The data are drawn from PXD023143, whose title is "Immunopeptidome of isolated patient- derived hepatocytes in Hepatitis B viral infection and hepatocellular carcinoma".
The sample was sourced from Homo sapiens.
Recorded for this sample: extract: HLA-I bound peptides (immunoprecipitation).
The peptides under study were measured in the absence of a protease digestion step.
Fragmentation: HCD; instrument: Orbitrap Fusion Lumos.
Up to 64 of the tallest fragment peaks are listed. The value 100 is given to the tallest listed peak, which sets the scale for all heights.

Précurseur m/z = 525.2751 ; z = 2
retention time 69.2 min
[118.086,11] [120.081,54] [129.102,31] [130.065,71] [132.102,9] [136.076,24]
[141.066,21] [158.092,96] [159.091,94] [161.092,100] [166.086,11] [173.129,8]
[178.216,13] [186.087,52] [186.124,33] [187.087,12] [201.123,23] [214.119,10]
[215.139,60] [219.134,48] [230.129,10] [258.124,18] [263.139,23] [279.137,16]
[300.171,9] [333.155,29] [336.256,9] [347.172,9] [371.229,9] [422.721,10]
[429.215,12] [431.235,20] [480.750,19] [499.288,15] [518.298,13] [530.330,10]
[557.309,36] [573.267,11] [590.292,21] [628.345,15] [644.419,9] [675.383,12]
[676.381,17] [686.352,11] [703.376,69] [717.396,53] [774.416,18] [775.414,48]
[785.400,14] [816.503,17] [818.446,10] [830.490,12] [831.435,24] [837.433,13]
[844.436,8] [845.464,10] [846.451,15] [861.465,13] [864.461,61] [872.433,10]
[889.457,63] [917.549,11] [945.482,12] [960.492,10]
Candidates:
1. NAFKELWAA: 0.99
Modified residues: none | Molecular formula: C50H72N12O13 | Precursor mass error: +1.4 ppm | Intensity explained: 56% | Backbone bonds with an ion: 6 of 8 | Protein match: Grancalcin (GCA, P28676) | Position in protein: 112-120 | Protein's organism: Homo sapiens
Annotated peaks: y2 (161.092), a2 (158.092), imm W (159.091), b6 (703.376), b7 (889.457), y7 (864.461), imm F (120.081), y6 (717.396), b2 (186.087), int KELW (557.309), b3 (333.155), b5 (590.292), b8²⁺ (480.750), int WA (258.124), y7-H2O (846.451), int FKEL (518.298), a7 (861.465), int ELW (429.215), a6 (675.383), b6-NH3 (686.352), b5-NH3 (573.267), int WA-CO (230.129), b8 (960.492), b7-NH3 (872.433), int KEL (371.229), y3 (347.172), int LW (300.171)